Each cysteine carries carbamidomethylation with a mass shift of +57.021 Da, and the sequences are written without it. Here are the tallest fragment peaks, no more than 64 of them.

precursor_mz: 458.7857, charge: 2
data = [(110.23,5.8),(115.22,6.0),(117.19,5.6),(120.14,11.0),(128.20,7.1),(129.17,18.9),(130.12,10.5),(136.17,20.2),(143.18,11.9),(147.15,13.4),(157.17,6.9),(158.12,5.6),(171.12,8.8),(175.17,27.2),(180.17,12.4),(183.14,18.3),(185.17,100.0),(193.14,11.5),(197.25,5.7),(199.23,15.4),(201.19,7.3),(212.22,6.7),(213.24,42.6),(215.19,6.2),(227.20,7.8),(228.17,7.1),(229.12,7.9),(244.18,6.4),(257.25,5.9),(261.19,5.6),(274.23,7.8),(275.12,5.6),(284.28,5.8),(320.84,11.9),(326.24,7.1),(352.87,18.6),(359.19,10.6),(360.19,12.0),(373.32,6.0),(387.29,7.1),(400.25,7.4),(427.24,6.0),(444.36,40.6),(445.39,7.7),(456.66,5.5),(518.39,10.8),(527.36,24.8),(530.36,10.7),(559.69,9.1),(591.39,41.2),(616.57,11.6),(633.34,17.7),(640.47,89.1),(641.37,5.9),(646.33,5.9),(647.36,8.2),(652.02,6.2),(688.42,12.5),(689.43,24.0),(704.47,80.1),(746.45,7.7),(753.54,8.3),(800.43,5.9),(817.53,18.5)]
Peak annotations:
y1 175.17
y2 274.23
y3 387.29
y4 444.36
y5 591.39
y6 704.47
y6++ 352.87
y7 817.53
b2 213.24
b3 326.24
b5 530.36
y1-H2O 157.17
y2-NH3 257.25
y4-NH3 427.24
y7-NH3 800.43
a2 185.17
Candidate: VILM[Oxidation]GLVR
Conf.: 99%
Not ruled out: none found
PTMs: oxidation on M4
Elemental formula: C41H77N11O10S
Precursor mass error: -0.8 ppm
Cleavages seen: 7 of 7
Neutral mass: 915.557 Da
Residues the ladder does not order: none

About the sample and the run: Source species: Salmonella phage SPN3US. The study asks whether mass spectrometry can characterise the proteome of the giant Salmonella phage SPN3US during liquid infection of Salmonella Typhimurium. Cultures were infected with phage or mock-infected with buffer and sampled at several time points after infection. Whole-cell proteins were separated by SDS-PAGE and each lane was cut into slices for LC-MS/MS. The sample: material: cells; medium: M9CA medium with glucose. The digest was prepared with trypsin. Instrument used: Orbitrap Fusion Lumos. Low-resolution MS/MS; allow 0.5 m/z on fragment masses.